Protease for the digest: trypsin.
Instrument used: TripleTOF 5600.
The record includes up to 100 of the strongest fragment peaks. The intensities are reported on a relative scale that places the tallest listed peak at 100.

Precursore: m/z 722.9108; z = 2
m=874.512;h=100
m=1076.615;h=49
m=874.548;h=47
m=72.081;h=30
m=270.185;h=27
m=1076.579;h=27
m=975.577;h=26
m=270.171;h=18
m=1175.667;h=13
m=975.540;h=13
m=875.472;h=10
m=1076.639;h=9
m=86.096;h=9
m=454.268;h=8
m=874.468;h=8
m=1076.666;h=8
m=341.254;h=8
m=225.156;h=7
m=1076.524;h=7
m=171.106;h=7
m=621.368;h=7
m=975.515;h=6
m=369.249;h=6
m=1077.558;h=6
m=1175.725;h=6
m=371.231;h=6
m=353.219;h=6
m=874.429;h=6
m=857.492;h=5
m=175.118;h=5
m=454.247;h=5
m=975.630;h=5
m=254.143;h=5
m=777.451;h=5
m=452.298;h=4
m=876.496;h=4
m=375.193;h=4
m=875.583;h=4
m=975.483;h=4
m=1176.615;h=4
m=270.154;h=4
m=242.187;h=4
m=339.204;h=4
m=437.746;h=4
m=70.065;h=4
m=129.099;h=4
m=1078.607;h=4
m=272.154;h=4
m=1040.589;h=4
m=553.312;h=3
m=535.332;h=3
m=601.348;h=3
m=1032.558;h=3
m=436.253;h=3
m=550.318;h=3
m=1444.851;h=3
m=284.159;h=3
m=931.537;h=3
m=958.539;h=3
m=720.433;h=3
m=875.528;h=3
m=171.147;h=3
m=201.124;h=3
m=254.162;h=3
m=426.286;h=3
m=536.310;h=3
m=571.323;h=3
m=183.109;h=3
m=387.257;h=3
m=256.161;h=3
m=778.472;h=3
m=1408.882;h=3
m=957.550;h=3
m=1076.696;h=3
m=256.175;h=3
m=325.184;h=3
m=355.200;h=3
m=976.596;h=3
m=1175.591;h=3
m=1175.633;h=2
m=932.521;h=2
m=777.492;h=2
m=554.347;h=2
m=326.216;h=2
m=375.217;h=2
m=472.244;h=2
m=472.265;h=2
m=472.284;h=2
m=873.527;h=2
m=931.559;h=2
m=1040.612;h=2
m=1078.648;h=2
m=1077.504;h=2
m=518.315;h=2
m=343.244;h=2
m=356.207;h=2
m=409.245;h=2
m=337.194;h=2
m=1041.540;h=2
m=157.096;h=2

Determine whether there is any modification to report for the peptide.
No, there is none to report.

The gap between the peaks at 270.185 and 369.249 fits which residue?
Between the peaks lies a gap of 99.064, matching valine (V), for which the residue mass is 99.068.

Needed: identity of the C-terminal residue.
R = arginine.

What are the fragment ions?
175.118 is y1 +R, 387.257 is y3 +LV, 550.318 is y4 +Y, 621.368 is y5 +A, 720.433 is y6 +V, 777.451 is y7 +G, 874.512 is y8 +P, 437.746 is y8^2, 975.577 is y9 +T, 1076.615 is y10 +T, 1175.667 is y11 +V, 171.106 is b2 +LG, 270.185 is b3 +V, 369.249 is b4 +V, 571.323 is b6 +TT, 256.175 is y2-H2O, 857.492 is y8-NH3, 957.550 is y9-H2O, 958.539 is y9-NH3, 452.298 is b5-H2O, 553.312 is b6-H2O, 1040.589 is b11-H2O, 242.187 is a3, 341.254 is a4, 1444.851 is parent, 129.099 is int(GV-CO), 157.096 is int(GV), 183.109 is int(VT-H2O), 201.124 is int(VT), 254.143 is int(PGV), 256.161 is int(GVV), 325.184 is int(PGVA), 355.200 is int(TPGV), 70.065 is Imm-P, 72.081 is Imm-V, 86.096 is Imm-L/I, 875.528 is y8+i, 976.596 is y9+i

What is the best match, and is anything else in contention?
#1 LGVVTTPGVAYLVR (confidence 0.99)

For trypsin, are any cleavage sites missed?
None were missed.

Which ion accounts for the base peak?
It is y8 at m/z 874.512: the last 8 residues (PGVAYLVR), charge 1+.

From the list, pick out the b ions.
b2, b3, b4 and b6.

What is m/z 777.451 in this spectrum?
Peak m/z 777.451 -> y7: the last 7 residues (GVAYLVR), charge 1+.